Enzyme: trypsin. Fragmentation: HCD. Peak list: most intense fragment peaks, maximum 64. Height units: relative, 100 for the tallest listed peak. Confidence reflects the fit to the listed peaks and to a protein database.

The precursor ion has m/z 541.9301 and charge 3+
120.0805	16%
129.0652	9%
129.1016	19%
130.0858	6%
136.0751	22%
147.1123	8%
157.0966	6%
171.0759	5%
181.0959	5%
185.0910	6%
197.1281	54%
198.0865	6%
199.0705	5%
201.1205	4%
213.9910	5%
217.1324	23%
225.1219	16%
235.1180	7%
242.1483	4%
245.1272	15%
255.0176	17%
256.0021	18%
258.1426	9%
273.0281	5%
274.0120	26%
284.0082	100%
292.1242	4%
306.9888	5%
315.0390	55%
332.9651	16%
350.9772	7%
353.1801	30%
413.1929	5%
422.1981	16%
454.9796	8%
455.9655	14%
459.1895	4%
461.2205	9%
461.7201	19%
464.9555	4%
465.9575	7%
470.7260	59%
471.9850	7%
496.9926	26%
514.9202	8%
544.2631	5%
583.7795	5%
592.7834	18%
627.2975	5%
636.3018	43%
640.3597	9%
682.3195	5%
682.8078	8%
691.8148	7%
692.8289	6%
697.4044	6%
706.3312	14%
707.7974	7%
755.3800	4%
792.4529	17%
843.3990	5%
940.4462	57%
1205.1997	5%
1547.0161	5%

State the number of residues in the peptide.
It contains 14 residues.

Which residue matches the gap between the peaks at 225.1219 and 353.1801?
The gap comes to 128.0582. The residue that fits is glutamine (Q), residue mass 128.0586.

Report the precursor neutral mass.
With 1.00728 as the proton mass, (m/z − 1.00728) × 3 = 1622.768 Da.

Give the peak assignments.
120.0805 (imm F); 129.1016 (y1-H2O); 130.0858 (y1-NH3); 147.1123 (y1); 157.0966 (int SP-CO); 185.0910 (int SP); 197.1281 (a2); 217.1324 (int PF-CO); 225.1219 (b2); 235.1180 (int PH); 242.1483 (int IQ); 245.1272 (int PF); 258.1426 (y2-NH3); 353.1801 (b3); 413.1929 (y7-H2O 2+); 422.1981 (y7 2+); 461.7201 (y8-H2O 2+); 470.7260 (y8 2+); 544.2631 (y9 2+); 583.7795 (y10-H2O 2+); 592.7834 (y10 2+); 627.2975 (y11-H2O 2+); 636.3018 (y11 2+); 691.8148 (y12-NH3 2+); 706.3312 (y6); 843.3990 (y7); 940.4462 (y8)

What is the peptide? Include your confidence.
{"(-17.03)-QIQSPFPHTNSEQK": "very strong, 99%"}

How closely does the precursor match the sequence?
The m/z calculates to 541.9302, so the error is -0.3 ppm.